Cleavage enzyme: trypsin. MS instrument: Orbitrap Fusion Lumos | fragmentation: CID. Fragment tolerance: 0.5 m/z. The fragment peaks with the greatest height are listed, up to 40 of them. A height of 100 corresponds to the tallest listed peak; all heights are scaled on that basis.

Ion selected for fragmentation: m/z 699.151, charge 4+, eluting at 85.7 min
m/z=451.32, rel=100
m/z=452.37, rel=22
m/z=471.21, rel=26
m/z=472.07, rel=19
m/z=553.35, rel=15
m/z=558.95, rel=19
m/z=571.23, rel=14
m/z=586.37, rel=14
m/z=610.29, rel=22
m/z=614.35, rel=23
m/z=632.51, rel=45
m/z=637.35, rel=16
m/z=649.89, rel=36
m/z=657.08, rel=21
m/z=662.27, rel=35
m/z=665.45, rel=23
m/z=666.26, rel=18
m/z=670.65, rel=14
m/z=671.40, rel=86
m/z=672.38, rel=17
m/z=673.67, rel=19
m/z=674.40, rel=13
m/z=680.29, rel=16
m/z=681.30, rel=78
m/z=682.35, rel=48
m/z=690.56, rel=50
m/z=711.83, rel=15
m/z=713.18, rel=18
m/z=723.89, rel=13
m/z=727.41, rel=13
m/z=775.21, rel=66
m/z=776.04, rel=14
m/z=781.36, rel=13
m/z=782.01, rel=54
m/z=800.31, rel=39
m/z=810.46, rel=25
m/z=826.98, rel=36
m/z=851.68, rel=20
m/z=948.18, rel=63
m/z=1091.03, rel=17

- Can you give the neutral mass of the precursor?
  Neutral mass = 4 × (m/z − 1.00728) = 2792.575 Da.

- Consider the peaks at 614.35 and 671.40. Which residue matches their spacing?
  Gap 57.05: glycine (G), residue mass 57.02.

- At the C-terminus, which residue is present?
  K = lysine.

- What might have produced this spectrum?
  IEEVPELPLVVEDK[TMTpro]VEGYK[TMTpro]
Chance of being right: 99%

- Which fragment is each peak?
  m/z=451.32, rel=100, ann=y1
m/z=452.37, rel=22, ann=y1 13C
m/z=471.21, rel=26, ann=b4
m/z=472.07, rel=19, ann=unknown
m/z=553.35, rel=15, ann=unknown
m/z=558.95, rel=19, ann=unknown
m/z=571.23, rel=14, ann=unknown
m/z=586.37, rel=14, ann=unknown
m/z=610.29, rel=22, ann=b11++
m/z=614.35, rel=23, ann=y2
m/z=632.51, rel=45, ann=unknown
m/z=637.35, rel=16, ann=unknown
m/z=649.89, rel=36, ann=unknown
m/z=657.08, rel=21, ann=unknown
m/z=662.27, rel=35, ann=y12+++
m/z=665.45, rel=23, ann=b12-H2O++
m/z=666.26, rel=18, ann=unknown
m/z=670.65, rel=14, ann=unknown
m/z=671.40, rel=86, ann=y3
m/z=672.38, rel=17, ann=y3 13C
m/z=673.67, rel=19, ann=unknown
m/z=674.40, rel=13, ann=b12++
m/z=680.29, rel=16, ann=unknown
m/z=681.30, rel=78, ann=unknown
m/z=682.35, rel=48, ann=unknown
m/z=690.56, rel=50, ann=unknown
m/z=711.83, rel=15, ann=unknown
m/z=713.18, rel=18, ann=unknown
m/z=723.89, rel=13, ann=y7++
m/z=727.41, rel=13, ann=unknown
m/z=775.21, rel=66, ann=y15+++
m/z=776.04, rel=14, ann=unknown
m/z=781.36, rel=13, ann=unknown
m/z=782.01, rel=54, ann=unknown
m/z=800.31, rel=39, ann=y4
m/z=810.46, rel=25, ann=b7
m/z=826.98, rel=36, ann=unknown
m/z=851.68, rel=20, ann=unknown
m/z=948.18, rel=63, ann=b14++
m/z=1091.03, rel=17, ann=unknown

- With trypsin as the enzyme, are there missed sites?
  Number missed: 1, directly after K14.

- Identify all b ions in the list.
  b4, b7, b11, b12 and b14.

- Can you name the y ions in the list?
  y1, y2, y3, y4, y7, y12 and y15.

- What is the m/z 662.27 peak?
  m/z 662.27: y12+++, the last 12 residues (PLVVEDKVEGYK), charge 3+.